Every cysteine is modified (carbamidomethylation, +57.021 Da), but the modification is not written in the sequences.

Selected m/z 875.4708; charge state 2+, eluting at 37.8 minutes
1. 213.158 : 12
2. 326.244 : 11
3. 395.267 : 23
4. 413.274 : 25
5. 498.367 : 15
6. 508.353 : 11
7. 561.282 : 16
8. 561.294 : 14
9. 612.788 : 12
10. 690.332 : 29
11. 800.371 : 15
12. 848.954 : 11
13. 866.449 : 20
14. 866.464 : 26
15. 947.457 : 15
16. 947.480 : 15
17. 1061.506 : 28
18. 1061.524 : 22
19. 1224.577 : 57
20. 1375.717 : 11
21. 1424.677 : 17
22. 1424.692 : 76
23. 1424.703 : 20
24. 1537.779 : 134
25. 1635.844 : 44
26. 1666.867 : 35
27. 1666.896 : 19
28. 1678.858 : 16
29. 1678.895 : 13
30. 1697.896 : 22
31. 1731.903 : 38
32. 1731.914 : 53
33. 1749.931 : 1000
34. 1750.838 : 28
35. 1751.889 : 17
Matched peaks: b2+ at 213.158, b3+ at 326.244, b4-H2O+ at 395.267, b4+ at 413.274, b5-H2O+ at 508.353, y5+ at 561.282, y10++ at 612.788, y6+ at 690.332, p-H2O++ at 866.464, y8+ at 947.457, y9+ at 1061.506, y10+ at 1224.577, b12+ at 1375.717, y12+ at 1424.692, y13+ at 1537.779, p+ at 1749.931
Candidates:
  IVLSLYNEKEADLDK (confidence 99%)
Elemental formula: C78H128N18O27; Calculated monoisotopic mass: 1748.9196 Da; Error: +4.2 ppm; Explained intensity: 78%; Cleavages seen: 9 of 14; Protein match: starch synthase (D1631_15570, A0A3M7LAJ4); Observed mass: 1748.927 Da

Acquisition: The sample under study is from Chryseobacterium nematophagum. Experimental condition: material: culture supernatant (secreted proteins); time: overnight culture; extract: TCA precipitation. The proteins were cleaved with trypsin. Which instrument? timsTOF HT.